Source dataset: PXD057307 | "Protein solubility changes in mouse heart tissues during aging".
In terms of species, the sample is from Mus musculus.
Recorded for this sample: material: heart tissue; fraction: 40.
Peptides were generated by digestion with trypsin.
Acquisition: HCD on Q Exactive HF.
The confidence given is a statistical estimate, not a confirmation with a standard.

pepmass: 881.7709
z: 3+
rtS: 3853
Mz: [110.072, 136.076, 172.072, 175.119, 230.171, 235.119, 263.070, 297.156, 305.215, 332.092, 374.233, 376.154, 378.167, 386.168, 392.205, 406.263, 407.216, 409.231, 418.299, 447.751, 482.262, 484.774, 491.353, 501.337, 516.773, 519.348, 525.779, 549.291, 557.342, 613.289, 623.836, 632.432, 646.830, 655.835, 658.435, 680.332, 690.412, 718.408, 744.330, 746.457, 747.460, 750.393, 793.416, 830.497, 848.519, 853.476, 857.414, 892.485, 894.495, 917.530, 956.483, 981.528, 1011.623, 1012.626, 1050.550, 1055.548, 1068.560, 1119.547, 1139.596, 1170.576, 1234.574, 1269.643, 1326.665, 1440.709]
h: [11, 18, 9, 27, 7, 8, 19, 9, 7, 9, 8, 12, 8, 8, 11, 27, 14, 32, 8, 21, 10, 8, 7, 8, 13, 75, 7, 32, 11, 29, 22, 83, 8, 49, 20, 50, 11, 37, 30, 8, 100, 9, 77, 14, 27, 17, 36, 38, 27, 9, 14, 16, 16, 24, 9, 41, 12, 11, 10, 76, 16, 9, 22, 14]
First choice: [TMTpro]-TIIDM[Oxidation]SSANGVDYVIMGM[Oxidation]PHR [98%]
Elemental formula: C106[13C]7H184N28[15N]2O36S3; Theoretical neutral mass: 2642.2827 Da; Matched intensity: 74%; Backbone bonds with an ion: 16 of 20; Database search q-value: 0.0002; From protein: 2-oxoglutarate dehydrogenase complex component E1 (Ogdh, Q60597); Position in protein: 292-312; Residues whose order the peaks leave open: N9-V11, G17-M18, P19-H20
Assigned peaks:
110.072: imm. H
136.076: imm. Y
172.072: int NG
175.119: y(1)
235.119: int PH
263.070: int DM[Oxidation]
305.215: tag ion
376.154: int IDM[Oxidation]
378.167: int VDY
386.168: int NGVD
392.205: y(3)-NH3
406.263: b(1)
409.231: y(3)
491.353: a(2)
501.337: b(2)-H2O
519.348: b(2)
549.291: y(5)-CH4SO
613.289: y(5)
632.432: b(3)
680.332: y(6)-CH4SO
744.330: y(6)
747.460: b(4)
793.416: y(7)-CH4SO
830.497: b(5)-CH4SO
857.414: y(7)
892.485: y(8)-CH4SO
894.495: b(5)
917.530: b(6)-CH4SO
956.483: y(8)
981.528: b(6)
1050.550: b(7)-H2O
1055.548: y(9)-CH4SO
1068.560: b(7)
1119.547: y(9)
1139.596: b(8)
1170.576: y(10)-CH4SO
1234.574: y(10)
1269.643: y(11)-CH4SO
1326.665: y(12)-CH4SO
1440.709: y(13)-CH4SO